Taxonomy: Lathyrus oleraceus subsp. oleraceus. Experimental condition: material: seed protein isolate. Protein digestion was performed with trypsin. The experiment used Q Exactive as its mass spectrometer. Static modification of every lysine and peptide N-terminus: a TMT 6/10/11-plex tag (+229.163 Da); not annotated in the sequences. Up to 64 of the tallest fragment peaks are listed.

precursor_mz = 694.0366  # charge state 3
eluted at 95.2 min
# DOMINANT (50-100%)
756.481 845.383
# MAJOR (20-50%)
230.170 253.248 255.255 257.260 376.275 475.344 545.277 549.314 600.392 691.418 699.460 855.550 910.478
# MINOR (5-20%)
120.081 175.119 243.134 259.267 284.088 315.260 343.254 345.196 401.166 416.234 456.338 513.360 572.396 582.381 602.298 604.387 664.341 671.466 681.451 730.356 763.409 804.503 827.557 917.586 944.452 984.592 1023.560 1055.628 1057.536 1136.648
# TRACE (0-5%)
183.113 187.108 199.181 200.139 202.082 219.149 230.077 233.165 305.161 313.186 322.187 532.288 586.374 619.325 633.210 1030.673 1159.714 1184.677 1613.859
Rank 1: DAEGQDVLLFVDNIFR
Estimated confidence: confident, 99%
Other candidates: none
Chemical formula: C91[13C]4H147N22[15N]O29
Monoisotopic mass: 2079.0840 Da
Share of listed intensity explained: 34%
Backbone bonds with an ion: 14 of 15
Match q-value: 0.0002
Precursor neutral mass: 2079.088 Da
Matched peaks: 120.08 imm. F, 175.12 y1, 230.17 cleaved tag, 305.16 y2-NH3, 322.19 y2, 345.20 b1, 416.23 b2, 532.29 y4-NH3, 545.28 b3, 549.31 y4, 602.30 b4, 664.34 y5, 730.36 b5, 763.41 y6, 845.38 b6, 910.48 y7, 944.45 b7, 1023.56 y8, 1057.54 b8, 1136.65 y9
Another precursor seems to contribute: ILGSVGVEAEDSNIELLLSEVK (4+), giving 376.28 y1, 456.34 b2, 475.34 y2, 513.36 b3, 600.39 b4, 604.39 y3, 691.42 y4, 699.46 b5, 756.48 b6, 804.50 y5, 855.55 b7, 917.59 y6, 984.59 b8, 1030.67 y7, 1055.63 b9, 1159.71 y8, 1184.68 b10, 1613.86 b14